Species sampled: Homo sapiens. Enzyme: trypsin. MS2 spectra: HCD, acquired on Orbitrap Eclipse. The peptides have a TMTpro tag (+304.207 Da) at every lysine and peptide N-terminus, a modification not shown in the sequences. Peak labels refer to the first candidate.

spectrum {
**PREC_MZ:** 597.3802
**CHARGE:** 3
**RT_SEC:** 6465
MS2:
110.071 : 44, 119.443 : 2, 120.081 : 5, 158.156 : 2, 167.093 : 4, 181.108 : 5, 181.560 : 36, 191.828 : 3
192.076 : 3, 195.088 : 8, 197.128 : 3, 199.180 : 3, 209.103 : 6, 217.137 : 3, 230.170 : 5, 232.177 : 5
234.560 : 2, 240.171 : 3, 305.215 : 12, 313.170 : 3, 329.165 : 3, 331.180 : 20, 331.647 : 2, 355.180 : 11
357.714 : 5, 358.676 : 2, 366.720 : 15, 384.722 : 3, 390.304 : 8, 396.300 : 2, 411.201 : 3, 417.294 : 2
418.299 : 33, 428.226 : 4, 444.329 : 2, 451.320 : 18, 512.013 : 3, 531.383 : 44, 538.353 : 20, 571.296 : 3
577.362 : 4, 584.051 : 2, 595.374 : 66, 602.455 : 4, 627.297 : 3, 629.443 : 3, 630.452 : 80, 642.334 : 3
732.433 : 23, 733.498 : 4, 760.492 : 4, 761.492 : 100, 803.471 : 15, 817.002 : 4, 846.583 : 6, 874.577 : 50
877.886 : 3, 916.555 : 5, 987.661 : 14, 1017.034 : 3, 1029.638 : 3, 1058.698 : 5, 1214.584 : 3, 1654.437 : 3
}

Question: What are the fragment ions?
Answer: 451.320 = y1 | 538.353 = y2 | 595.374 = y3 | 732.433 = y4 | 366.720 = y4 2+ | 803.471 = y5 | 916.555 = y6 | 1029.638 = y7 | 418.299 = b1 | 531.383 = b2 | 630.452 = b3 | 761.492 = b4 | 874.577 = b5 | 987.661 = b6 | 1058.698 = b7 | 577.362 = y3-H2O | 357.714 = y4-H2O 2+ | 390.304 = a1 | 602.455 = a3 | 733.498 = a4 | 846.583 = a5 | 167.093 = HG-CO internal | 181.108 = AH-CO internal | 195.088 = HG internal | 209.103 = AH internal | 110.071 = Imm-H | 305.215 = cleaved tag

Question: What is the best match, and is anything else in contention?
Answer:
#1 LLVMLLAHGSK (99%)

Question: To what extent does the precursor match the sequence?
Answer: Error in ppm: +2.4 (calculated m/z 597.3788).